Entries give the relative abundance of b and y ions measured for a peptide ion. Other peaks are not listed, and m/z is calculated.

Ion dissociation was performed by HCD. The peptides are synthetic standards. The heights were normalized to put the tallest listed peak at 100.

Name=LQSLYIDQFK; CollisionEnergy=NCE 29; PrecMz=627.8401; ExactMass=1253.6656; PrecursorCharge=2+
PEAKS
147.113,3% (y1)
242.150,43% (b2)
294.181,4% (y2)
329.182,14% (b3)
407.211,1% (y6++)
422.240,8% (y3)
537.267,16% (y4)
571.298,2% (y9++)
605.329,1% (b5)
650.351,18% (y5)
813.414,34% (y6)
926.498,17% (y7)
1013.530,100% (y8)
1141.589,3% (y9)

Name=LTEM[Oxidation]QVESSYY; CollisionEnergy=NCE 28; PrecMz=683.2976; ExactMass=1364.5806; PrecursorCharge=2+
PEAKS
182.081,100% (y1)
215.139,9% (b2)
345.145,57% (y2)
491.217,5% (b4)
619.276,14% (b5)
648.251,3% (y5)
718.344,29% (b6)
847.387,17% (b7)
934.419,5% (b8)
1021.451,16% (b9)

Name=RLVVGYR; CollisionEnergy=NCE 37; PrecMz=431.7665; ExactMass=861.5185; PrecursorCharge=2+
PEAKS
175.119,100% (y1)
234.668,1% (b4++)
247.640,1% (y4++)
263.179,1% (b5++)
270.192,8% (b2)
338.182,6% (y2)
369.261,31% (b3)
395.204,20% (y3)
468.329,20% (b4)
494.272,39% (y4)
525.351,79% (b5)
593.341,66% (y5)
688.414,15% (b6)
706.425,59% (y6)

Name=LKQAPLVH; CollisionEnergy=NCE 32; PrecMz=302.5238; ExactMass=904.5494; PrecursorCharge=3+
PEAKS
156.077,100% (y1)
233.145,6% (y4++)
242.186,8% (b2)
255.145,21% (y2)
368.229,7% (y3)
370.245,10% (b3)
441.282,2% (b4)
465.282,5% (y4)
536.319,1% (y5)
538.335,1% (b5)

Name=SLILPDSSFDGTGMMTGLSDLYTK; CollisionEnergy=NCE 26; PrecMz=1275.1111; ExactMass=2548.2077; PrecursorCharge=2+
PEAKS
147.113,5% (y1)
201.123,32% (b2)
248.160,6% (y2)
314.207,95% (b3)
411.224,8% (y3)
427.292,22% (b4)
524.308,8% (y4)
726.367,12% (y6)
896.472,13% (y8)
997.520,14% (y9)
1061.969,100% (y20++)
1118.511,47% (y21++)
1128.561,12% (y10)
1316.622,18% (y12)
1417.670,4% (y13)
1474.692,19% (y14)
1552.702,4% (b15)
1589.719,13% (y15)
1736.787,7% (y16)
1823.819,5% (y17)
1910.851,7% (y18)

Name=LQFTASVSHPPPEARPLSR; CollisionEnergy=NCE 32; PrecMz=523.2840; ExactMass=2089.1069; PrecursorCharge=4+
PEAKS
175.119,4% (y1)
242.150,23% (b2)
350.217,26% (y6++)
373.880,4% (y10+++)
375.235,1% (y3)
419.567,5% (y11+++)
448.577,3% (y12+++)
463.264,3% (y8++)
472.288,2% (y4)
481.600,2% (y13+++)
486.251,2% (b9++)
510.611,11% (y14+++)
511.791,13% (y9++)
534.290,12% (y15+++)
560.317,100% (y10++)
567.973,19% (y16+++)
616.995,47% (y17+++)
628.847,13% (y11++)
648.335,3% (b6)
659.682,1% (y18+++)
672.363,26% (y12++)
699.426,1% (y6)
721.897,7% (y13++)
747.404,1% (b7)
765.413,10% (y14++)
800.931,11% (y15++)
851.455,6% (y16++)
1022.574,1% (y9)
1119.627,2% (y10)

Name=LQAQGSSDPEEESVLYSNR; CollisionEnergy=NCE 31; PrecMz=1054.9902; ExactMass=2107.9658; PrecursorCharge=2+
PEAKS
175.119,4% (y1)
242.150,47% (b2)
289.162,7% (y2)
313.187,21% (b3)
376.194,30% (y3)
441.246,8% (b4)
498.267,3% (b5)
539.257,34% (y4)
585.299,2% (b6)
652.341,33% (y5)
661.815,7% (y11++)
719.328,1% (y12++)
751.410,6% (y6)
787.358,9% (b8)
838.442,17% (y7)
898.900,3% (y16++)
934.419,3% (y17++)
967.484,14% (y8)
1013.453,1% (b10)
1096.527,12% (y9)
1225.570,4% (y10)
1322.622,100% (y11)
1437.649,13% (y12)
1457.639,1% (b14)
1524.681,14% (y13)
1611.713,10% (y14)
1668.735,25% (y15)
1796.793,3% (y16)
1867.830,7% (y17)

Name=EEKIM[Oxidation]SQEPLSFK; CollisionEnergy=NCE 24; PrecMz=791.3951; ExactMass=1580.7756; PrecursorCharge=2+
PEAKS
147.113,23% (y1)
259.092,14% (b2)
294.181,42% (y2)
381.213,44% (y3)
387.187,23% (b3)
500.271,69% (b4)
591.350,100% (y5)
647.307,29% (b5)
662.352,81% (y11++)
720.393,15% (y6)
726.874,58% (y12++)
734.339,13% (b6)
848.451,12% (y7)
935.483,49% (y8)
991.440,35% (b8)
1082.519,93% (y9)
1195.603,66% (y10)

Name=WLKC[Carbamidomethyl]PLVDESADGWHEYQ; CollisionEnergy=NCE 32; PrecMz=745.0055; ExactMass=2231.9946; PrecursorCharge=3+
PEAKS
147.076,74% (y1)
300.171,38% (b2)
310.140,18% (y2)
343.178,40% (b5++)
399.720,24% (b6++)
428.266,9% (b3)
449.254,8% (b7++)
506.768,22% (b8++)
576.241,100% (y4)
588.296,86% (b4)
685.349,19% (b5)
762.321,20% (y5)
798.433,59% (b6)
819.342,71% (y6)
897.502,45% (b7)
934.369,90% (y7)
967.423,9% (y16++)
1005.406,63% (y8)
1012.528,10% (b8)
1092.438,75% (y9)
1221.481,11% (y10)
1336.508,60% (y11)

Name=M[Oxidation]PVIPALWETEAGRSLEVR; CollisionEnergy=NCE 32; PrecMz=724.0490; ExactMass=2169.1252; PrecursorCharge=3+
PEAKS
175.119,8% (y1)
245.095,15% (b2)
274.187,18% (y2)
344.164,26% (b3)
444.257,2% (y8++)
457.248,9% (b4)
559.302,4% (y10++)
603.346,1% (y5)
623.823,4% (y11++)
716.863,5% (y12++)
738.422,1% (b7)
773.405,4% (y13++)
808.923,5% (y14++)
857.450,100% (y15++)
887.506,2% (y8)
913.992,21% (y16++)
963.526,10% (y17++)
1012.052,9% (y18++)
1117.596,1% (y10)